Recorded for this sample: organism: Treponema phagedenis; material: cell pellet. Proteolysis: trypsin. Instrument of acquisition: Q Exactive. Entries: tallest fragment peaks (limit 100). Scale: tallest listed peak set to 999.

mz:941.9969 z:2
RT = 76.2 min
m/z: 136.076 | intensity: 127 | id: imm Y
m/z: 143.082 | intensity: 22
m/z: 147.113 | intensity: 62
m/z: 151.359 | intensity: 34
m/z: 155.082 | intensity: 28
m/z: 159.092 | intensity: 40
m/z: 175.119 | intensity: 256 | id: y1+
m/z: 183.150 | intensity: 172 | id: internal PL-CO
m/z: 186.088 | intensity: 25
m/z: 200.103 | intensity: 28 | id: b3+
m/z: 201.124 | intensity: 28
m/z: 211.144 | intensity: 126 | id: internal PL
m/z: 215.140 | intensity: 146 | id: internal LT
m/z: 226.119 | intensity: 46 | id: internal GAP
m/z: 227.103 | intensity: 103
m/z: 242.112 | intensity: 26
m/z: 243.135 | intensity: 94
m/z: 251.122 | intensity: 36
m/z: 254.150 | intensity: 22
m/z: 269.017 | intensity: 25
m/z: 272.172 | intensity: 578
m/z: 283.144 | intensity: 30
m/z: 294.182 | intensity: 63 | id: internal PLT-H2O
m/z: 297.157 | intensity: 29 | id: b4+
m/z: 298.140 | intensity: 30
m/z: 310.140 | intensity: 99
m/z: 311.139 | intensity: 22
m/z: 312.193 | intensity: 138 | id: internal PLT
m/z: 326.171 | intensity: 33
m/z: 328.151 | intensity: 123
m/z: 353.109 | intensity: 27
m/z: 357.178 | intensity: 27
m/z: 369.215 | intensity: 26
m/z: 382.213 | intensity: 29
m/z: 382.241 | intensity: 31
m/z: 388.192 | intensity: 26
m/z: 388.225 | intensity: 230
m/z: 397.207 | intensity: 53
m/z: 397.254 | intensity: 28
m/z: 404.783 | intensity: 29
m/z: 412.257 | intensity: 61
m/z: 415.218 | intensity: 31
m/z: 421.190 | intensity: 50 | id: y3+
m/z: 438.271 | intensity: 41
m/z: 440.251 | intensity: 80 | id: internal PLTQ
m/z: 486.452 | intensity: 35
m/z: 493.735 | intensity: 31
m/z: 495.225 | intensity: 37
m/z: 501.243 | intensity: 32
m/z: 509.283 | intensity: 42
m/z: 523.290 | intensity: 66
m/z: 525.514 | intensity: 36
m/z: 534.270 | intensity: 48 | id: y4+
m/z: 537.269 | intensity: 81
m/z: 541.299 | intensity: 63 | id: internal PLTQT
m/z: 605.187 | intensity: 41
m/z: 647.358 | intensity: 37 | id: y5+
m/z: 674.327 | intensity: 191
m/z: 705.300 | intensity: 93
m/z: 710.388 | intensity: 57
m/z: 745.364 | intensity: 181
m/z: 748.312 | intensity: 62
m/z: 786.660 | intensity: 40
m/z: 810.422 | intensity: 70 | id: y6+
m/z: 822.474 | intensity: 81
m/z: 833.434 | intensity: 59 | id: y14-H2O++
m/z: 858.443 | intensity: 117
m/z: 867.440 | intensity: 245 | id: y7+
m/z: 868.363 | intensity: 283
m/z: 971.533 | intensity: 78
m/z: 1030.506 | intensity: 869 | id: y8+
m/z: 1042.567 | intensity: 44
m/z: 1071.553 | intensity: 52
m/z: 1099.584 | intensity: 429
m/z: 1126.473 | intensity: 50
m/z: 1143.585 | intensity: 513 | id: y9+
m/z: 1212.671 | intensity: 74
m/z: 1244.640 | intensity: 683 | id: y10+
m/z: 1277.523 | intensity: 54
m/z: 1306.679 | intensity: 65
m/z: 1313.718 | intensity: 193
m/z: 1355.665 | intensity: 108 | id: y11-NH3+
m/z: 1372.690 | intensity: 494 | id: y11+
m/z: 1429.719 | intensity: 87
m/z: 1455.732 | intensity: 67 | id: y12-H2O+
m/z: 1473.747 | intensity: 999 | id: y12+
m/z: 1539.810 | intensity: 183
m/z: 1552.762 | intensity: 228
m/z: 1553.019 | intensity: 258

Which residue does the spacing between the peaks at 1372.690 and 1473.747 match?
The separation is 101.057, consistent with threonine (T) at residue mass 101.048.

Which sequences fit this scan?
AGAPLTQTIYGYLLMDR, 0.90

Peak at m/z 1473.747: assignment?
Ion: y12+. m/z: 1473.747. Corresponds to the last 12 residues (TQTIYGYLLMDR), charge 1+.

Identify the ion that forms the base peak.
The annotation at m/z 1473.747 is y12+, which stands for the last 12 residues (TQTIYGYLLMDR), charge 1+.

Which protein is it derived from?
V-type ATP synthase subunit K (FUT82_04615, A0A0B7GUT8, Treponema phagedenis), residues 52 to 68.

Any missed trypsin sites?
Count: 0.